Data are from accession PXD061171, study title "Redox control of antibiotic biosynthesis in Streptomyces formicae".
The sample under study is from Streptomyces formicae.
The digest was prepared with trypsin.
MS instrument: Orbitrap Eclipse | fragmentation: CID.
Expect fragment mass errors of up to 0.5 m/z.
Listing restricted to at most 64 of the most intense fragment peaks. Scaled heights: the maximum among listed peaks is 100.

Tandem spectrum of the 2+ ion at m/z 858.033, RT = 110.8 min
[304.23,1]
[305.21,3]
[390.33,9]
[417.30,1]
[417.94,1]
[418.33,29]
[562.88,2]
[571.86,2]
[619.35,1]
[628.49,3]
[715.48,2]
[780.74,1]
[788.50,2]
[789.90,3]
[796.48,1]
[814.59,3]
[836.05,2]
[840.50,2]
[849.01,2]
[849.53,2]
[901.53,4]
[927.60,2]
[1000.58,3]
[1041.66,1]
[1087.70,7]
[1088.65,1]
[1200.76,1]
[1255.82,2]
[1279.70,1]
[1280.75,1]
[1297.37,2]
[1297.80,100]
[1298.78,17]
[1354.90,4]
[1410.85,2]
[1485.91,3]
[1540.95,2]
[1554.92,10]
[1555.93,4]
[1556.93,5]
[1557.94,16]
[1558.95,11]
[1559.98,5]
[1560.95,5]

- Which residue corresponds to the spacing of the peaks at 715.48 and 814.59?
  Observed difference: 99.11. Matching residue: valine (V). Residue mass: 99.07.

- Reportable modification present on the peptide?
  Yes. To be listed: a TMTpro tag on the N-terminus.

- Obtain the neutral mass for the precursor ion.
  1714.051 Da = 2 × (m/z − 1.00728).

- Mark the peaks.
  1297.80 → y(11)+
418.33 → b(1)+
1298.78 → y(11)+ isotope
390.33 → a(1)+
1087.70 → y(9)+
1354.90 → b(10)+
901.53 → y(7)+
814.59 → b(5)+
628.49 → b(3)+
1000.58 → y(8)+
788.50 → y(6)+
1540.95 → b(11)+
1255.82 → b(9)+
715.48 → b(4)+
1041.66 → b(7)+
1088.65 → y(9)+ isotope

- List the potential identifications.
  (+304.21)-LPLSVLNTLVWR
Confidence in the match: 99%

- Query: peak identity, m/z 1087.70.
  You are looking at y(9)+ at m/z 1087.70, which corresponds to the last 9 residues (SVLNTLVWR), charge 1+.